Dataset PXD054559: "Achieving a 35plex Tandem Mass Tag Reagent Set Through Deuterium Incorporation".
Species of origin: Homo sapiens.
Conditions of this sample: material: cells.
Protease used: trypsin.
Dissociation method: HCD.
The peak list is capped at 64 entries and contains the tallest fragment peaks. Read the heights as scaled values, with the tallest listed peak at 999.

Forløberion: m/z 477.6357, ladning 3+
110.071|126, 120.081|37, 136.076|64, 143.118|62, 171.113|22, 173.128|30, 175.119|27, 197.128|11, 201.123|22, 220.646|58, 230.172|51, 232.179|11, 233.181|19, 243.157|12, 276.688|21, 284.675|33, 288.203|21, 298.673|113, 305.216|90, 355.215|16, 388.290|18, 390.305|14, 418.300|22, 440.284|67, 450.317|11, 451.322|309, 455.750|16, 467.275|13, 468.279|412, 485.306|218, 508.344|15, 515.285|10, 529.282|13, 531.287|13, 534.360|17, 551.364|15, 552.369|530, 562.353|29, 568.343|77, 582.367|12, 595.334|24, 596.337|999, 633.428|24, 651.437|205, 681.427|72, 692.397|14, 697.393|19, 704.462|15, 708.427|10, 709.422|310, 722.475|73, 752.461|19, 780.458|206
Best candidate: (tmtpro)-YQIAVTK(tmtpro) - 95%
PTMs: a TMTpro tag on the N-terminus and a TMTpro tag on K7
Monoisotopic mass: 1429.8790 Da
Precursor error: +4.4 ppm
Intensity explained: 78%
Bonds covered: 6 of 6
Assigned peaks:
mz,ion
136.076,immonium Y
143.118,internal AV-CO
171.113,internal AV
173.128,internal VT-CO
201.123,internal VT
276.688,y2++
305.216,whole tag
440.284,a1+
451.322,y1+
468.279,b1+
534.360,y2-H2O+
552.369,y2+
568.343,a2+
596.337,b2+
633.428,y3-H2O+
651.437,y3+
681.427,a3+
692.397,b3-NH3+
704.462,y4-H2O+
709.422,b3+
722.475,y4+
752.461,a4+
780.458,b4+